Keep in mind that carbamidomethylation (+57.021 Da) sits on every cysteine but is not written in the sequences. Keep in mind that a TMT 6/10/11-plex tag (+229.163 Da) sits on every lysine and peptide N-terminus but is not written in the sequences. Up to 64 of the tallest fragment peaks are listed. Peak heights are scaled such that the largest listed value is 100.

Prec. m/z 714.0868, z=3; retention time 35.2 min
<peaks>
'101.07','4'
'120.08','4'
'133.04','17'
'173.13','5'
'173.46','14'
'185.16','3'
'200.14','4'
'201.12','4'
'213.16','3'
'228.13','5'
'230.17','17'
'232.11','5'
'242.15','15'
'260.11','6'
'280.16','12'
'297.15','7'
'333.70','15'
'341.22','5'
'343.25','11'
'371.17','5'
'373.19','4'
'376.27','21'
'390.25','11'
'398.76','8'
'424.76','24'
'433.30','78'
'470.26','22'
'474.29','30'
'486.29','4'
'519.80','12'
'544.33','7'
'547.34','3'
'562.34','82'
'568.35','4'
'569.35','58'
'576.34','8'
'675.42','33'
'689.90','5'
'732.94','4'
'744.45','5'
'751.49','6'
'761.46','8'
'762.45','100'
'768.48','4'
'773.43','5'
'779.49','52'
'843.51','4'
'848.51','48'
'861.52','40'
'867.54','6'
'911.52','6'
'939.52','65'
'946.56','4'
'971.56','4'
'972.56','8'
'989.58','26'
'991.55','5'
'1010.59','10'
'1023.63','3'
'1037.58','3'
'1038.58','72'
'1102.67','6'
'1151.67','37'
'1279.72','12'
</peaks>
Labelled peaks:
m/z 101.07: immonium Q
m/z 133.04: immonium C(cam)
m/z 173.13: int(SL-CO)
m/z 185.16: int(VI-CO)
m/z 200.14: int(QV-CO)
m/z 201.12: int(SL)
m/z 213.16: int(VI)
m/z 228.13: int(QV)
m/z 230.17: cleaved tag
m/z 232.11: int(CV-CO)
m/z 242.15: int(IQ)
m/z 260.11: int(CV)
m/z 341.22: int(VIQ)
m/z 343.25: b(1)
m/z 371.17: int(PLC)
m/z 373.19: int(LCV)
m/z 376.27: y(1)
m/z 433.30: y(2)
m/z 486.29: y(7)-H2O 2+
m/z 544.33: y(3)-H2O
m/z 562.34: y(3)
m/z 569.35: b(3)
m/z 675.42: y(4)
m/z 744.45: y(5)-H2O
m/z 751.49: a(5)
m/z 762.45: y(5)
m/z 779.49: b(5)
m/z 843.51: y(6)-H2O
m/z 861.52: y(6)
m/z 911.52: a(6)
m/z 939.52: b(6)
m/z 971.56: y(7)-H2O
m/z 972.56: y(7)-NH3
m/z 989.58: y(7)
m/z 1010.59: a(7)
m/z 1038.58: b(7)
m/z 1102.67: y(8)
m/z 1151.67: b(8)
m/z 1279.72: b(9)
Peptide: LPEPLCVIQVSLEGK
Confidence in the match: confident, 99%
Elemental formula: C91[13C]8H168N20[15N]2O27S; Calculated monoisotopic mass: 2139.2379 Da; Error: +0.3 ppm; Intensity explained: 76%; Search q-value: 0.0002; Protein: RNA cytidine acetyltransferase (NAT10, G0S273); Position in protein: 579-593; Species: Chaetomium thermophilum; Observed mass: 2139.239 Da

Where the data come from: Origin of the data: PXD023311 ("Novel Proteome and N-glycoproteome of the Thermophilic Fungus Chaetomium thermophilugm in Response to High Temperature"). The origin of the sample is Thermochaetoides thermophila. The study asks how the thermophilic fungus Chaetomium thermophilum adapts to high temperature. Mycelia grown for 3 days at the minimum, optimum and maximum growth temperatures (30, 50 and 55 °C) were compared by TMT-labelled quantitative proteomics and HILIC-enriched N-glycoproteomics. Recorded for this sample: strain: CGMCC 3.17990; material: mycelium; medium: CCM medium; time: 3 days growth; temperature: 30, 50 and 55 °C mixed in one TMT set; fraction: 15. Digestion of the proteins employed trypsin. Precursors were fragmented using HCD; instrument: Q Exactive Plus.